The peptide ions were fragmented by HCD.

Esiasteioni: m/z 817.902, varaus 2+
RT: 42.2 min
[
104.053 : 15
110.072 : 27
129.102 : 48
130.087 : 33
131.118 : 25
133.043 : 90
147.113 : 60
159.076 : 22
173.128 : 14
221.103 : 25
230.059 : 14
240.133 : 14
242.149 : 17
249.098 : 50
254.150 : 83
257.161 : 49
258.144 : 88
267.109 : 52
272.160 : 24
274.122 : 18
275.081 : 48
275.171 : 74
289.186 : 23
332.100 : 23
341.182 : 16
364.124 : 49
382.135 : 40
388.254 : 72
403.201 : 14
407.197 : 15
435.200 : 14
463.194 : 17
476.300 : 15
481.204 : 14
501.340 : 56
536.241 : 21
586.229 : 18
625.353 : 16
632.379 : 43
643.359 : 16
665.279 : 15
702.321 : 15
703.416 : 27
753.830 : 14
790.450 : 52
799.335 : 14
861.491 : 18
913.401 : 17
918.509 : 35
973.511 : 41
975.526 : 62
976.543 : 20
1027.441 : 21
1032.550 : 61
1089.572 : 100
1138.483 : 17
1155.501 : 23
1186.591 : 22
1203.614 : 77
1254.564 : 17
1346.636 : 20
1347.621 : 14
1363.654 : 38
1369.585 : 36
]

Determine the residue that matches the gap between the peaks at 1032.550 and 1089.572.
A residue mass of 57.021, that of glycine (G), matches the observed gap of 57.022.

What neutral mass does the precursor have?
It is 1633.789 Da, since (m/z − 1.00728) × 2 gives that value.

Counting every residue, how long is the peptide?
Peptide length = 17 residues.

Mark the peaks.
- y1, 147.113
- y2, 275.171
- y3, 388.254
- y4, 501.340
- y5, 632.379
- y6, 703.416
- y7, 790.450
- y8, 861.491
- y9, 918.509
- y10, 975.526
- y11, 1032.550
- y12, 1089.572
- y13, 1203.614
- y14, 1363.654
- b2, 159.076
- b3, 272.160
- y1-18, 129.102
- y1-17, 130.087
- y2-18, 257.161
- y2-17, 258.144
- y13-17, 1186.591
- b3-18, 254.150
- b6-17, 586.229
- internal-IQ, 242.149
- internal-IC(cam), 274.122
- internal-C(cam)N, 275.081
- internal-C(cam)NG, 332.100
- internal-SAML, 403.201
- imm. M, 104.053
- imm. C(cam), 133.043

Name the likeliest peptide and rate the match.
ASIC(cam)NGGGGASAMLIQK
Confidence: high, 99%
Other possibilities: nothing close

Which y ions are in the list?
y1, y2, y3, y4, y5, y6, y7, y8, y9, y10, y11, y12, y13 and y14.

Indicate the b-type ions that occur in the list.
b2 and b3.

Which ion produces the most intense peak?
m/z 1089.572 = y12; the last 12 residues (GGGGASAMLIQK), charge 1+.

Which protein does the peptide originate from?
Acetyl-CoA acetyltransferase, mitochondrial (ACAT1, P24752), residues 410 to 426.